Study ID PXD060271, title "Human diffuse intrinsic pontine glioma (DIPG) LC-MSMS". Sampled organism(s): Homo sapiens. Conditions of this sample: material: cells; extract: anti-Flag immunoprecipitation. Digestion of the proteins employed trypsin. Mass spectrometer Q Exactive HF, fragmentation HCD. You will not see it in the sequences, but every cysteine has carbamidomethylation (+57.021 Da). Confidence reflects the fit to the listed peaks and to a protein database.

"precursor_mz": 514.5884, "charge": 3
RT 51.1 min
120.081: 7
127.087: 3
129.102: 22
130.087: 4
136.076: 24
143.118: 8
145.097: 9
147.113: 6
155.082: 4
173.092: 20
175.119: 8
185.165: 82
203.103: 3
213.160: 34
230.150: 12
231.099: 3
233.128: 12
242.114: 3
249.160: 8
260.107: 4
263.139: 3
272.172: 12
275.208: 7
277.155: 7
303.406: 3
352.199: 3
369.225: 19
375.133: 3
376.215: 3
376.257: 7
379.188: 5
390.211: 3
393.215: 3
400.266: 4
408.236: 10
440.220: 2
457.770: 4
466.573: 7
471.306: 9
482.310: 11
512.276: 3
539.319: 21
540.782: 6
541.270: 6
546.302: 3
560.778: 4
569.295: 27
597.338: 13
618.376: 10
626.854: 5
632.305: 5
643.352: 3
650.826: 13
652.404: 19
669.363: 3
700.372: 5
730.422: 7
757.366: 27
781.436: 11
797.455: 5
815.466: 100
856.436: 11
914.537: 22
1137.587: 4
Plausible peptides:
1. SGPYGGGGQYFAKPR (high)
Precursor mass error: +0.7 ppm; Matched intensity: 21%; Backbone bonds with an ion: 11 of 14; Protein: Heterogeneous nuclear ribonucleoprotein A1 (HNRNPA1, P09651); Protein's organism: Homo sapiens; Neutral mass: 1540.743 Da; Stretches of unproven order: S1-G2, G7-Q9
Marked peaks:
175.119 → y1
272.172 → y2
400.266 → y3
471.306 → y4
618.376 → y5
781.436 → y6
512.276 → y9 2+
540.782 → y10 2+
1137.587 → y11
569.295 → y11 2+
650.826 → y12 2+
466.573 → y13 3+
242.114 → b3
560.778 → y11-NH3 2+
120.081 → imm. F
136.076 → imm. Y